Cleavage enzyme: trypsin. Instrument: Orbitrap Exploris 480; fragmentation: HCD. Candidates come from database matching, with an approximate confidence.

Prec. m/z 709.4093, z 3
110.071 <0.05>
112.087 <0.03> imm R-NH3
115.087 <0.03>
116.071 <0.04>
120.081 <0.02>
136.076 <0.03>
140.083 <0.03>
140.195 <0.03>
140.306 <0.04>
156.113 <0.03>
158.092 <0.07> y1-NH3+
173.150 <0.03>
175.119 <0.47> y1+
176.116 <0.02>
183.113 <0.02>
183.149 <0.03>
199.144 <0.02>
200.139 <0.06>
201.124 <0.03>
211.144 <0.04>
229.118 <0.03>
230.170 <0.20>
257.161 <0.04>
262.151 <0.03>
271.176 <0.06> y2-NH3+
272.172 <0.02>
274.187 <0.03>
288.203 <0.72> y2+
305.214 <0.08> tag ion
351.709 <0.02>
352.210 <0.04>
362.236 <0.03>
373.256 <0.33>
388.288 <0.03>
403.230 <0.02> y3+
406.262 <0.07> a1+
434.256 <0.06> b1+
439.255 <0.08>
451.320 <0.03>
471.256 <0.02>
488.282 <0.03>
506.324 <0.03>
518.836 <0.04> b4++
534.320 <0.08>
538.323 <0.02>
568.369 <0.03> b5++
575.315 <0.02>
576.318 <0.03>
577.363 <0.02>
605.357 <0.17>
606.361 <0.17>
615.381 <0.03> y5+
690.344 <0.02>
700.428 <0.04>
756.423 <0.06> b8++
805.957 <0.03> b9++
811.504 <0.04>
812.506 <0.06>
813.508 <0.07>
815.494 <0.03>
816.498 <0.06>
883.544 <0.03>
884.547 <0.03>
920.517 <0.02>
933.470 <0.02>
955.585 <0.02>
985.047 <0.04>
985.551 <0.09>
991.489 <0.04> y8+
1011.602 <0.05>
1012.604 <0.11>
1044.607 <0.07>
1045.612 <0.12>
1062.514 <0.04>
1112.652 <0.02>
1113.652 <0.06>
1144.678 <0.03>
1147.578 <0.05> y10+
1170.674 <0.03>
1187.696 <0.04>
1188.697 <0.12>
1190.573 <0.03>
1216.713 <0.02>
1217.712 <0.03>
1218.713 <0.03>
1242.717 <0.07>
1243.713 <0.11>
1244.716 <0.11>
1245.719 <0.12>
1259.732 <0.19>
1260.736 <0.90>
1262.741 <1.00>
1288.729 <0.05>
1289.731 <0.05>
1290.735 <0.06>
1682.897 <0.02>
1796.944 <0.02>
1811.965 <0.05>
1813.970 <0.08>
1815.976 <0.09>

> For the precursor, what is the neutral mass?
2125.206 Da = 3 × (m/z − 1.00728).

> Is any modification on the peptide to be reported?
Modified: yes (a TMTpro tag on the N-terminus, a TMTpro tag on K2 and carbamidomethylation on C7).

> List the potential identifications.
(tmtpro)-EK(tmtpro)LGVSC(cam)EVIDLR (confidence 0.99)
Likely interfering peptide: (tmtpro)-TGAAPIIDVVR (2+, m/z 708.43): 274.187 (y2+), 373.256 (y3+), 488.282 (y4+), 534.320 (b3+), 605.357 (b4+), 811.504 (y7+), 815.494 (b6+)